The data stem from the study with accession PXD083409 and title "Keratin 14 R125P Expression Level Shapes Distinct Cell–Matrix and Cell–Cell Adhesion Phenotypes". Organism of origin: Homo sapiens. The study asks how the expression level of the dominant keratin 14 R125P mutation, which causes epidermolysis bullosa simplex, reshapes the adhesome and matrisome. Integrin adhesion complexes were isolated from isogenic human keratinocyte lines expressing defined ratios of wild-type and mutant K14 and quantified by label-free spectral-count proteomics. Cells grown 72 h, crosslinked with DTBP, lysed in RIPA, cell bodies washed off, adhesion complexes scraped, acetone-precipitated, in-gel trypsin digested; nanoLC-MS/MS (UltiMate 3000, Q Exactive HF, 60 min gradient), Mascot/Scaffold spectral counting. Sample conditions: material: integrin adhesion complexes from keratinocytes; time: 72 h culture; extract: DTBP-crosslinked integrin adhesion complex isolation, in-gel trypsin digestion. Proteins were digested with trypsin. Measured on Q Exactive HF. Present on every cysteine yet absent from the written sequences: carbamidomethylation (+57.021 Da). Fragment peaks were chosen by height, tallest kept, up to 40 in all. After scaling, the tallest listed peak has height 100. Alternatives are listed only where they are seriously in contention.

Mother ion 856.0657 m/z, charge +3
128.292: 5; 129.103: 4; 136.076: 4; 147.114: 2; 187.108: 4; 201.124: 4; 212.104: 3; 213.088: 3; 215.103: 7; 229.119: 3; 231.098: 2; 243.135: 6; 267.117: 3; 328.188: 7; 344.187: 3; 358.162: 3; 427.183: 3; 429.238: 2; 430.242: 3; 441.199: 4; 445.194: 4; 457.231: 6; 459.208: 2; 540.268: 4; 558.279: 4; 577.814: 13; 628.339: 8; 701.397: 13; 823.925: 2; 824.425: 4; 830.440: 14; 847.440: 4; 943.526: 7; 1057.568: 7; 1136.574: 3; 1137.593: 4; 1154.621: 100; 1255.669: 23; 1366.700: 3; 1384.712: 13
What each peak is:
- Imm-Y, 136.076
- a2, 267.117
Putative peptide: YMEDYHQFHEDVKDAQELLR [uncertain]